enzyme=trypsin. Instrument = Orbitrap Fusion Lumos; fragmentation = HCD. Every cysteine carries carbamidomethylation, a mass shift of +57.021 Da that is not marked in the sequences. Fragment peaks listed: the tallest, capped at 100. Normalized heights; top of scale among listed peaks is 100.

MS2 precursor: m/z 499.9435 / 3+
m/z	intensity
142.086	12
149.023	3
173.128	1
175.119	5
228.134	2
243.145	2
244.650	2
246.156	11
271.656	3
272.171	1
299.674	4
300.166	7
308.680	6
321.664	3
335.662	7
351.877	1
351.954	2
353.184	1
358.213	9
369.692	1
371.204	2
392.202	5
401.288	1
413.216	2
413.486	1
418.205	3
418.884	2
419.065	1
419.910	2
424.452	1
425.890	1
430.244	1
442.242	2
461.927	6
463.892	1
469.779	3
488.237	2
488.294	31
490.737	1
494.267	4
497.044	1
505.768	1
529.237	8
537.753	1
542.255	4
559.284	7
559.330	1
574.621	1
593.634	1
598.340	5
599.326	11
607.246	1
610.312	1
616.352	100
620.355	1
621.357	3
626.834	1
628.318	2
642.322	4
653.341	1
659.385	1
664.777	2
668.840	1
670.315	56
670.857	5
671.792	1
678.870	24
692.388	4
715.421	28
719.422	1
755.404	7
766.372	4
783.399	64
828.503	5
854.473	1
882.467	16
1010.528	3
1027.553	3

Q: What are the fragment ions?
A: 142.09 [b1]; 175.12 [y1]; 228.13 [internal VQ]; 244.65 [y3 2+]; 246.16 [y2]; 300.17 [y4-NH3 2+]; 308.68 [y4 2+]; 335.66 [b5 2+]; 358.21 [y5 2+]; 371.20 [internal QK(gg)]; 392.20 [b6 2+]; 413.22 [b3]; 442.24 [internal QK(gg)A]; 488.29 [y3]; 494.27 [precursor-NH3 3+]; 505.77 [b8 2+]; 529.24 [internal DREQ]; 542.26 [b4]; 598.34 [y4-H2O]; 599.33 [y4-NH3]; 616.35 [y4]; 621.36 [y9 2+]; 626.83 [b9 2+]; 642.32 [a5]; 670.32 [b5]; 678.87 [y10 2+]; 715.42 [y5]; 755.40 [a6]; 766.37 [b6-NH3]; 783.40 [b6]; 828.50 [y6]; 854.47 [a7]; 882.47 [b7]; 1010.53 [b8]

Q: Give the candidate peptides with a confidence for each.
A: (ac)-VDREQLVQK(gg)AR (99%)

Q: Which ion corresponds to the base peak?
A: Peak m/z 616.352 -> y4: the last 4 residues (QKAR), charge 1+.